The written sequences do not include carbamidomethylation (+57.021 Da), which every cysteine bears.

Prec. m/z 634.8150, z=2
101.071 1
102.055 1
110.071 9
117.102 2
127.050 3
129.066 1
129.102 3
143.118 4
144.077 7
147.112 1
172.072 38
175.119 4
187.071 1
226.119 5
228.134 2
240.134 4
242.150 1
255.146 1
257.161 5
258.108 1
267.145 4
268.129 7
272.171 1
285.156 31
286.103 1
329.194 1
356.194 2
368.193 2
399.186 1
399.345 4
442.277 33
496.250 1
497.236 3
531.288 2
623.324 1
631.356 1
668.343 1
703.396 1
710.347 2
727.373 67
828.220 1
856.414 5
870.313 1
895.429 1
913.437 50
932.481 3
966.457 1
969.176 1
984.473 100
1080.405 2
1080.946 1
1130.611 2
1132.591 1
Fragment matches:
y10: 984.47
y7: 727.37
y9: 913.44
b2: 172.07
y4: 442.28
b3: 285.16
a2: 144.08
b3-NH3: 268.13
y8: 856.41
a3: 257.16
y1: 175.12
b3-H2O: 267.15
b4: 356.19
y7-NH3: 710.35
internal P(ox)GD: 286.10
y9-H2O: 895.43
y2-NH3: 255.15
y3: 329.19
internal AG-CO: 101.07
y2: 272.17
internal AG: 129.07
internal P(ox)GDL: 399.19
internal GE: 187.07
y10-H2O: 966.46
internal GIA: 242.15
immonium E: 102.06
internal AGE: 258.11
Interpretation: NGIAGEP(ox)GDLGPR - 0.70
Neutral mass: 1267.615 Da

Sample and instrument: Sample origin: Schistosoma mansoni. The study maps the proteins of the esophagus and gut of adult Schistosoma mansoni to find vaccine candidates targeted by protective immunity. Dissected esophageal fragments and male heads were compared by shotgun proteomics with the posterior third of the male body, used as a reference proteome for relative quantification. Experimental condition: material: esophageal fragment; time: adult, 45 days after mouse infection. Digest: trypsin.